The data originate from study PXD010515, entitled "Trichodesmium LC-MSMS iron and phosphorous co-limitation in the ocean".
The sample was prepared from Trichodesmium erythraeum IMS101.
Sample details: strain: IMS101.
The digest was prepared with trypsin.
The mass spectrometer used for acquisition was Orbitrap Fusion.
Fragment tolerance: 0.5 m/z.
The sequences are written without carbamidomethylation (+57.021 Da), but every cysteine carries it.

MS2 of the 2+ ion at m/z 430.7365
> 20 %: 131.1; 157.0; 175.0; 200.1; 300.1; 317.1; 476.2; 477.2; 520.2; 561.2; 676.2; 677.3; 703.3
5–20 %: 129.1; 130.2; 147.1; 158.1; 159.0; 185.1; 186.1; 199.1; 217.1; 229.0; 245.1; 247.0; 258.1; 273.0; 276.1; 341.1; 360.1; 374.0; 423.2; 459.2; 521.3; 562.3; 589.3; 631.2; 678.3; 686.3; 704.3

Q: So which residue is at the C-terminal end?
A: Arginine, R.

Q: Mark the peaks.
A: 175.0 (y1+ +R); 317.1 (y3+ +AA); 561.2 (y5+ +MI); 676.2 (y6+ +D); 185.1 (b2+ +AL); 300.1 (b3+ +D); 686.3 (b7+); 229.0 (y2-NH3+); 157.0 (a2+ or y1-H2O+); 562.3 (y5+ isotope); 677.3 (y6+ isotope)

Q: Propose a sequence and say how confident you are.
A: ALDMIAAR 95%

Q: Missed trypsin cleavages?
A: There are none.

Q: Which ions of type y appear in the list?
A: y1, y3, y5 and y6.